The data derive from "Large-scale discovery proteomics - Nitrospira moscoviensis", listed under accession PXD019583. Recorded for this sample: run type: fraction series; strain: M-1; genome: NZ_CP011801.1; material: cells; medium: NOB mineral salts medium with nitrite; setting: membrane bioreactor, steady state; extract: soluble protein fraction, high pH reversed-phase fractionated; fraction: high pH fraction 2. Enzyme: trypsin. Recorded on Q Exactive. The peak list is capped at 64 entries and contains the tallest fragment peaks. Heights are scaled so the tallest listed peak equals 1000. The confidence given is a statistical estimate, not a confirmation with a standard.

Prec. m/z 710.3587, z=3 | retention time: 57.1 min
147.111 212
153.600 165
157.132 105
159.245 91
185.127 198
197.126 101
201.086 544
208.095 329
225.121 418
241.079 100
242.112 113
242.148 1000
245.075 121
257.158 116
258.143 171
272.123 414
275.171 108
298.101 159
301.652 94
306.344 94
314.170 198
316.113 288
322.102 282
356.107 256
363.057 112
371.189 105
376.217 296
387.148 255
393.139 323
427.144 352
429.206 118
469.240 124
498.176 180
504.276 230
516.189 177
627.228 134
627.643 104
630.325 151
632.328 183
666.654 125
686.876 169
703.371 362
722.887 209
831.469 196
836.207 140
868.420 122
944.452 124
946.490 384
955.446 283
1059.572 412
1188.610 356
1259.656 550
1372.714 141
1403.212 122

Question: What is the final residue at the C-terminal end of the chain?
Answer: Lysine, i.e. K.

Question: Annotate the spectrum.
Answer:
| m/z | ion |
|---|---|
| 147.111 | y1 +K |
| 275.171 | y2 +Q |
| 376.217 | y3 +T |
| 504.276 | y4 +Q |
| 632.328 | y5 +Q |
| 703.371 | y6 +A |
| 831.469 | y7 +K |
| 946.490 | y8 +D |
| 1059.572 | y9 +L |
| 1188.610 | y10 +E |
| 1259.656 | y11 +A |
| 630.325 | y11^2 |
| 1372.714 | y12 +L |
| 686.876 | y12^2 |
| 944.452 | y17^2 |
| 242.148 | b2 +LQ |
| 371.189 | b3 +E |
| 257.158 | y2-H2O |
| 258.143 | y2-NH3 |
| 225.121 | b2-NH3 |
| 868.420 | b16-H2O^2 |
| 157.132 | int(AL-CO) |
| 185.127 | int(AL) |
| 201.086 | int(AE) |
| 245.075 | int(ED) |
| 272.123 | int(AEA) |
| 298.101 | int(EDA-H2O) |
| 314.170 | int(EAL) |
| 316.113 | int(EDA) |
| 387.148 | int(DAEA) |
| 429.206 | int(AQQT) |

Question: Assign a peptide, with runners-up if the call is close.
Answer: {"LQEDAEALAELDKAQQTQK": "confident"}

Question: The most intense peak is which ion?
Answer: Peak at m/z 242.148, assigned b2: the first 2 residues (LQ), charge 1+.

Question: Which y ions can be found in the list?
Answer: y1, y2, y3, y4, y5, y6, y7, y8, y9, y10, y11, y12 and y17.

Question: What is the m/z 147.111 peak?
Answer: m/z 147.111 is y1: the last residue (K), charge 1+.